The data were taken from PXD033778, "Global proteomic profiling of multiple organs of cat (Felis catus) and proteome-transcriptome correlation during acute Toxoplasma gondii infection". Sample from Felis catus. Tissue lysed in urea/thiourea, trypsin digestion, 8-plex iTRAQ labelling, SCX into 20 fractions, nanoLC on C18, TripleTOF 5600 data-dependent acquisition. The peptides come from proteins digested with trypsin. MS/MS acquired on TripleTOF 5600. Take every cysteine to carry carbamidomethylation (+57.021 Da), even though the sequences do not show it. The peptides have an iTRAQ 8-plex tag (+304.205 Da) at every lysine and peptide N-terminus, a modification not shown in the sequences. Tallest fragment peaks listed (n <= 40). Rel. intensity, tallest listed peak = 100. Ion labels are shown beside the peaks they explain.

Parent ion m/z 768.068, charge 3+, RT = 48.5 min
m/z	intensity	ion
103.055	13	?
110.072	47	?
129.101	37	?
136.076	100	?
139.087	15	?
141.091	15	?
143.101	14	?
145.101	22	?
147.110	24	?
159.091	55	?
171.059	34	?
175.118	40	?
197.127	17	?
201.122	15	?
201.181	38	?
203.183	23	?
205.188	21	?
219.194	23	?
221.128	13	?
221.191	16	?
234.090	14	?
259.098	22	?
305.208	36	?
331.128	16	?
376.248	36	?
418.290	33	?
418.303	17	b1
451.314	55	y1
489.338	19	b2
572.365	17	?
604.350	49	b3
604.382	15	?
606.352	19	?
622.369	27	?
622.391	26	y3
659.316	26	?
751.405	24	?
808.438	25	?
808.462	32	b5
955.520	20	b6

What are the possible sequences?
- IADFGFSNEFTFGNK - confident, 99%

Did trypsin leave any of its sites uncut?
Zero missed sites.

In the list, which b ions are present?
b1, b2, b3, b5 and b6.

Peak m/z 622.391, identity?
What appears at m/z 622.391 is y3, namely the last 3 residues (GNK), charge 1+.

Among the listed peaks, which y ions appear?
y1 and y3.